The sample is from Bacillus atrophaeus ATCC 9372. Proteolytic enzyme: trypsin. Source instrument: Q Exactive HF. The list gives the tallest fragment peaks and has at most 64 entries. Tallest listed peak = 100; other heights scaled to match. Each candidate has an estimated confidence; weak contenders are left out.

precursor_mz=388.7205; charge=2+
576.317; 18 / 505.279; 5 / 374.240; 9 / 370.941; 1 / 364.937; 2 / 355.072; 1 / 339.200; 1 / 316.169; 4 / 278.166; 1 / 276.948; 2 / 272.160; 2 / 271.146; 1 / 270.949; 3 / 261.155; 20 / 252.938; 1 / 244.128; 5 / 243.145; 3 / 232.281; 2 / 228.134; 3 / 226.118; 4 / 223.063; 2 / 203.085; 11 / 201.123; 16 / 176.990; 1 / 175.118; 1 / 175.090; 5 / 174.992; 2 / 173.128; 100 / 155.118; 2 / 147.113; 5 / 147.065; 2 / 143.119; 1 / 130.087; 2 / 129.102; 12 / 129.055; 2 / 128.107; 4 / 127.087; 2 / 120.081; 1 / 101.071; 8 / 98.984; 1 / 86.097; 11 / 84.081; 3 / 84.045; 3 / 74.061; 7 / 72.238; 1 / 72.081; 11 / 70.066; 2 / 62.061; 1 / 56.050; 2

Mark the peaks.
y1 +K at 147.113, y2 +N at 261.155, y3 +I at 374.240, y4 +M at 505.279, y5 +A at 576.317, b2 +TV at 201.123, b3 +A at 272.160, y1-H2O at 129.102, y1-NH3 at 130.087, y2-H2O at 243.145, y2-NH3 at 244.128, a1 at 74.061, a2 at 173.128, internal AM-CO at 175.090, internal AM at 203.085, internal IN at 228.134, internal AMI at 316.169, V immonium at 72.081, K-NH3 immonium at 84.081, L/I immonium at 86.097

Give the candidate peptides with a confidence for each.
TVAMINK
Assignment confidence: 99%